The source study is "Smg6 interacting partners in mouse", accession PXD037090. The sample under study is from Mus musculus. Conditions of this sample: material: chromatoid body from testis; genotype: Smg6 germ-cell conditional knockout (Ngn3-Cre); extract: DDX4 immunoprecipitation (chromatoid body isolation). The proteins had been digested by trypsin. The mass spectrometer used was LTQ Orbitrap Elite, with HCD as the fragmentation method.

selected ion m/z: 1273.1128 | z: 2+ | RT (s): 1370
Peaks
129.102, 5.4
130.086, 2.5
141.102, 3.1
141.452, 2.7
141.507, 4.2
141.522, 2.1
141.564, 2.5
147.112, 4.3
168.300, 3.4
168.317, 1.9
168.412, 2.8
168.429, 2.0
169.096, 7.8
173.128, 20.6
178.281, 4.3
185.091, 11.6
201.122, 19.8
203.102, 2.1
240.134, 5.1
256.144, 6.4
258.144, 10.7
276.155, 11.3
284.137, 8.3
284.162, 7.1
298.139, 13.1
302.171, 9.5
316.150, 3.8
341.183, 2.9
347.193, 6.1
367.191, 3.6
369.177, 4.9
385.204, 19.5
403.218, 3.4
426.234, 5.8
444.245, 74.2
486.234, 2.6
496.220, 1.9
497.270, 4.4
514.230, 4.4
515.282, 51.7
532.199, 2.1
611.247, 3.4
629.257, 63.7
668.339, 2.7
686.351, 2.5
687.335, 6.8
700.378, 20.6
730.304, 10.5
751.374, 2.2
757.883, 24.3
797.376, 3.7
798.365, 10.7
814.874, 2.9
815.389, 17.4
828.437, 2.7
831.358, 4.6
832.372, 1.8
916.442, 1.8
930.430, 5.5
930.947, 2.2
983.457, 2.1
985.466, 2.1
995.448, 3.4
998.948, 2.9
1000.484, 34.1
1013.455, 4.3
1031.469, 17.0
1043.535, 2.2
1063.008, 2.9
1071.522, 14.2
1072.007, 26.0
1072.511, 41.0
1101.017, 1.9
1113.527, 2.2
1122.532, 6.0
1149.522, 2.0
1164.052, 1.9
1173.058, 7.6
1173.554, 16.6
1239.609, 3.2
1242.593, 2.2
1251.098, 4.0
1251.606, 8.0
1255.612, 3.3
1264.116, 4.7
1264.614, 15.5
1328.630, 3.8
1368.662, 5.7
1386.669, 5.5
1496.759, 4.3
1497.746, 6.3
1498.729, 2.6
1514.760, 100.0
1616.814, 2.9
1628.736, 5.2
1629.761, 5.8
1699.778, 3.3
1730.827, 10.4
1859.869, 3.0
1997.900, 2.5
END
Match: TVTTPWTEDPRLFADQGDAPAEK, probability 0.99
Formula: C112H169N29O39 | Calculated monoisotopic mass: 2544.2132 Da | Precursor mass error: -0.9 ppm | Matched intensity: 77% | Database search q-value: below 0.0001 | Taxon: Mus musculus
Peak assignments:
- 129.102: y1-18
- 130.086: y1-17
- 141.102: AP-28 internal
- 147.112: y1
- 169.096: AP internal
- 173.128: a2
- 185.091: TT-18 internal
- 201.122: b2
- 203.102: TT internal
- 240.134: APA internal
- 256.144: PW-28 internal
- 258.144: y2-18
- 276.155: y2
- 284.137: PW internal
- 284.162: b3-18
- 298.139: PAE internal
- 302.171: b3
- 347.193: y3
- 369.177: APAE internal
- 385.204: b4-18
- 403.218: b4
- 426.234: y4-18
- 444.245: y4
- 486.234: TTPW internal
- 497.270: y5-18
- 514.230: PWTE internal
- 515.282: y5
- 629.257: PWTED internal
- 668.339: b6-18
- 686.351: b6
- 687.335: y7
- 700.378: PRLFAD internal
- 757.883: y14^2
- 797.376: y8-18
- 798.365: y8-17
- 815.389: y8
- 916.442: b8
- 1013.455: b9-18
- 1031.469: b9
- 1063.008: y19-18^2
- 1072.007: y19^2
- 1072.511: y19^2 iso1
- 1113.527: y20-18^2
- 1122.532: y20^2
- 1164.052: y21-18^2
- 1173.058: y21^2
- 1173.554: y21^2 iso1
- 1264.116: parent-18^2
- 1496.759: y14-18
- 1497.746: y14-17
- 1514.760: y14
- 1730.827: b15
- 1859.869: y17